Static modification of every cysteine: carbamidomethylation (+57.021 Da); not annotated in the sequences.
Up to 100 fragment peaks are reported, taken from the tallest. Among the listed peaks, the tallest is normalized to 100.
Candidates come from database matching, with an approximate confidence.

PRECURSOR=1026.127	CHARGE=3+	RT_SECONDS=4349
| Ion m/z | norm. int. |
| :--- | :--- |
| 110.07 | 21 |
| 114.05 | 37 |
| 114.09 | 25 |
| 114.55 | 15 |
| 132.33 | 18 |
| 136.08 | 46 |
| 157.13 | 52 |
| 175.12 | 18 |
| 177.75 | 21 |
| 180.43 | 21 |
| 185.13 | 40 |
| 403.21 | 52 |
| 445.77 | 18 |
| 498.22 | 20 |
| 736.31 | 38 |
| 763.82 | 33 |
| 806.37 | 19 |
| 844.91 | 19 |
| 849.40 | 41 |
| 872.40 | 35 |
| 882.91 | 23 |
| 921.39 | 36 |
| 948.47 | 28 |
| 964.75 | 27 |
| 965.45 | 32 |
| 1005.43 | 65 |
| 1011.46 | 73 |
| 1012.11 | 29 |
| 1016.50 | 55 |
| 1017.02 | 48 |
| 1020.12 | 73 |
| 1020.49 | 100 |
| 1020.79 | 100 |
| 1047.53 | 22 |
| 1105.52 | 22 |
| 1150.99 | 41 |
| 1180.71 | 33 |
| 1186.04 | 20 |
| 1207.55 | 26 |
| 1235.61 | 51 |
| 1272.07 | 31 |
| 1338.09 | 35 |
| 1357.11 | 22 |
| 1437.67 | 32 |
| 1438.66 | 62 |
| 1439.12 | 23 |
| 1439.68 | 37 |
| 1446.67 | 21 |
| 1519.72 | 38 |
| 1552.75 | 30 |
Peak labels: 175.12 [y_1], 403.21 [y_3], 736.31 [y_6], 849.40 [y_7], 948.47 [y_8], 1047.53 [y_9], 1235.61 [y_11], 1150.99 [y_20^2+], 1207.55 [y_21^2+], 1272.07 [y_22^2+], 964.75 [y_25^3+], 185.13 [b_2], 844.91 [b_15^2+], 921.39 [b_16^2+], 157.13 [a_2], 1020.12 [precursor-H2O^3+], 498.22 [internal MQTH], 110.07 [immonium H], 136.08 [immonium Y]
Best match: ALYDAELSQMQTHISDTSVVLSMDNNR, carrying a calcium ion in place of two protons (+37.947 Da) at an undetermined site (possible)
Observed mass: 3075.359 Da

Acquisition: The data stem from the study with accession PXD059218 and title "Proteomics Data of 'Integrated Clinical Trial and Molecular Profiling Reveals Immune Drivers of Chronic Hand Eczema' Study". The sample derives from Homo sapiens. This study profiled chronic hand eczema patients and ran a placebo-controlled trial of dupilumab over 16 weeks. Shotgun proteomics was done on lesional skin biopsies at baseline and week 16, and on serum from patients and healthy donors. 4-mm lesional hand skin biopsies (or serum); trypsin digestion; label-free shotgun LC-MS/MS on an Orbitrap Exploris 480. Recorded for this sample: material: skin. The digest was prepared with trypsin. Spectra were acquired by HCD fragmentation; the instrument was Orbitrap Exploris 480.